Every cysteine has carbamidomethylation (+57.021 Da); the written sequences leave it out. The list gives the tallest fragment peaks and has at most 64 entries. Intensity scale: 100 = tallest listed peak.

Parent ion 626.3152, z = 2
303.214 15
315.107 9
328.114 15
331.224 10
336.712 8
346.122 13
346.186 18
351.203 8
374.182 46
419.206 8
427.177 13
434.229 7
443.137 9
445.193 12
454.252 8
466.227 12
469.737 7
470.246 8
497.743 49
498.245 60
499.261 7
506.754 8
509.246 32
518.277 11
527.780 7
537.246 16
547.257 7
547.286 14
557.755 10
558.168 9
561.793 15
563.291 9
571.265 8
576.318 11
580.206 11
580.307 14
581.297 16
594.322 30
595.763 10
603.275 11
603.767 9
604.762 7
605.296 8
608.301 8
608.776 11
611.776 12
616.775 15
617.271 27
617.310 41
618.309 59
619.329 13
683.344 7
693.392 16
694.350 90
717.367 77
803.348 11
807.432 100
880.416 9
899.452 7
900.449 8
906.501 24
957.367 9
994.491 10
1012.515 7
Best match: ESEVIFEDKR
ID confidence: near certain
Runners-up: none in contention
Precursor mass error: +1.3 ppm
Cleavages seen: 7 of 9
Precursor neutral mass: 1250.616 Da
Interpreted peaks:
  303.214 y2
  328.114 b3-18
  346.122 b3
  427.177 b4-18
  445.193 b4
  518.277 y8^2+
  547.286 y4
  561.793 y9^2+
  617.310 prec-18^2+
  694.350 y5
  807.432 y6
  906.501 y7

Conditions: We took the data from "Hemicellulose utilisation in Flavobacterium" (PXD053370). Species: Flavobacterium sp. F52. Whole-cell proteomics of Flavobacterium strains grown on xyloglucan versus glucose as sole carbon source to identify the machinery for xyloglucan utilisation. Triplicate cultures were compared by label-free quantification, revealing an induced polysaccharide utilisation locus (XyGUL). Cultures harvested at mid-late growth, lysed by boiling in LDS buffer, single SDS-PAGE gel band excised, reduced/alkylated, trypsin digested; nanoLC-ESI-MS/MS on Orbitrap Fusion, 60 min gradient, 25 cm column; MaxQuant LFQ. The sample: strain: DSM2064 (UW101); material: whole cells; medium: minimal A medium with xyloglucan. Proteolysis: trypsin. Mass spectrometer: Orbitrap Fusion.